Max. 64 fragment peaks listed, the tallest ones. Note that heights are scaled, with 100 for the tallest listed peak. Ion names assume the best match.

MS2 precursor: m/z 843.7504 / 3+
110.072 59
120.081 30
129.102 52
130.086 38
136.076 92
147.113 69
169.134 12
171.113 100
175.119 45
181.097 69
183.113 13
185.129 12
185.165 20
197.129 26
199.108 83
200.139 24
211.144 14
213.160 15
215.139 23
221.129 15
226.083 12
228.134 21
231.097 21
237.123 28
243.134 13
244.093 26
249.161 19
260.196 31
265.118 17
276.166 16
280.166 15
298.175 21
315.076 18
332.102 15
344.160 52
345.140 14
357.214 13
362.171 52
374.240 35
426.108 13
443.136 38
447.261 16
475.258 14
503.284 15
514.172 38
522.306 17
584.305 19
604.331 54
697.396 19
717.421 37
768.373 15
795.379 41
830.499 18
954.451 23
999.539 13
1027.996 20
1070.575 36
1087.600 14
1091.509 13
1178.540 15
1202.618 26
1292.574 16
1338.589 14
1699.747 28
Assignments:
y1: 147.113
y2: 260.196
y3: 374.240
y4: 503.284
y5: 604.331
y6: 717.421
y7: 830.499
y9: 1087.600
y10: 1202.618
y17++: 1027.996
b2: 199.108
b3: 362.171
b4: 475.258
b14: 1699.747
y1-H2O: 129.102
y1-NH3: 130.086
y3-NH3: 357.214
y9-NH3: 1070.575
b2-H2O: 181.097
b3-H2O: 344.160
b16-H2O++: 954.451
a2: 171.113
a4: 447.261
internal LT-H2O: 197.129
internal NI-CO: 200.139
internal LT: 215.139
internal NI: 228.134
internal TE: 231.097
internal TY-CO: 237.123
internal EI: 243.134
internal DQ: 244.093
internal TY: 265.118
internal TEN: 345.140
immonium H: 110.072
immonium Y: 136.076
Match: PTYLTEQEDHIDQEIITENIK
P(correct): 0.99
Alternatives: -
Molecular formula: C110H173N27O41
Calculated monoisotopic mass: 2528.2282 Da
Precursor mass error: +0.5 ppm
Intensity explained: 69%
Cleavages seen: 12 of 20
Measured neutral mass: 2528.229 Da

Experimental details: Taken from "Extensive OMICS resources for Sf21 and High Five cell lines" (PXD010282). The study covers Spodoptera frugiperda and Trichoplusia ni. Experimental condition: strain: Sf21; material: cells; extract: tryptic peptides, high pH reversed-phase prefractionated; method: MaxQuant Andromeda peak list, HCD FTMS. The proteins underwent trypsin digestion. The peak lists were processed by MaxQuant, which moves fragments of known charge to their 1+ m/z.